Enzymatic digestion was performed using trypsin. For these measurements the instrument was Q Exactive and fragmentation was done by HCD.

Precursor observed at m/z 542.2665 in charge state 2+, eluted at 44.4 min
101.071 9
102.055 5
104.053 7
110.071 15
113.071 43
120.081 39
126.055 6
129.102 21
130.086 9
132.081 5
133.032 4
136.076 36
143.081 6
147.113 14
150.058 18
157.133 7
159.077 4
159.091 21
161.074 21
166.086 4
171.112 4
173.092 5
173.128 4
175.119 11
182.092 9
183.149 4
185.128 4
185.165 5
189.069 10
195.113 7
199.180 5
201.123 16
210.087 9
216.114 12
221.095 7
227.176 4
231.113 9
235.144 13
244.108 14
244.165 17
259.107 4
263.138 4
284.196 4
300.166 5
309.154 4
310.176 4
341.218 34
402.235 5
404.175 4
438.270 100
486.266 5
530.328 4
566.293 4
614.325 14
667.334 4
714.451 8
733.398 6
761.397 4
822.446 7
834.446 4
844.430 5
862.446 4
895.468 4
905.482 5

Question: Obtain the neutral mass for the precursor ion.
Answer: The value is 1082.518 Da, the product of (m/z − 1.00728) and 2.

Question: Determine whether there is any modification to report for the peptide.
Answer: No.

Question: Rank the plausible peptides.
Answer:
1) GMGWVDPPPK 98%

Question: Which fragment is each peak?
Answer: 147.113 [y1], 244.165 [y2], 341.218 [y3], 438.270 [y4], 895.468 [y8], 189.069 [b2], 129.102 [y1-H2O], 130.086 [y1-NH3], 161.074 [a2], 104.053 [immonium M], 159.091 [immonium W]

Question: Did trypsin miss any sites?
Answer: Missed cleavages: none.

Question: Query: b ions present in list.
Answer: b2.

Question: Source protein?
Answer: FI23980p1 (Gpkow, Q9VES0), residues 171 to 180.